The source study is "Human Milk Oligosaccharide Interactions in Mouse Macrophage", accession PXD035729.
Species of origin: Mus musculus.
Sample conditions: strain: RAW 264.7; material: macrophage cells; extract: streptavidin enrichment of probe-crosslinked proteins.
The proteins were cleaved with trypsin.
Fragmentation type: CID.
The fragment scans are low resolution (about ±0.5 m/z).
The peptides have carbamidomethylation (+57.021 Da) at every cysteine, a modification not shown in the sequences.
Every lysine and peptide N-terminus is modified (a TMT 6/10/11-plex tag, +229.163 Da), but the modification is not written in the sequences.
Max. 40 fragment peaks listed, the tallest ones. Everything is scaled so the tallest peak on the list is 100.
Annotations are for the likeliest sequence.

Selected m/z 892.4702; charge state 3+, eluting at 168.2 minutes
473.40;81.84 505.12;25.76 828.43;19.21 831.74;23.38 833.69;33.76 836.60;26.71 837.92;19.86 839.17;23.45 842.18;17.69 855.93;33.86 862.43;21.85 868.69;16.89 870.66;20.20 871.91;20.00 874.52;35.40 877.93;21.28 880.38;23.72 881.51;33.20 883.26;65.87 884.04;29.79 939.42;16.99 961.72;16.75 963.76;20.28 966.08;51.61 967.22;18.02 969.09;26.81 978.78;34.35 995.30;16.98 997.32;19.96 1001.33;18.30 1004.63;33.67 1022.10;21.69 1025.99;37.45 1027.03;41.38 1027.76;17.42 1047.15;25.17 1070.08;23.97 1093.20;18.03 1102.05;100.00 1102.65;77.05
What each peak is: y2 (473.40), y13^2 (837.92), b13^2 (883.26), b14^2 (939.42), b6 (1001.33), b17-H2O^2 (1093.20), b17^2 (1102.05)
Peptide call: EYFGQFGEIEAIELPIDPK, carrying a sodium ion in place of a proton (+21.982 Da) at an undetermined site
Reliability: low, 40%
Runners-up: anything else (low, 60%)
Measured neutral mass: 2674.389 Da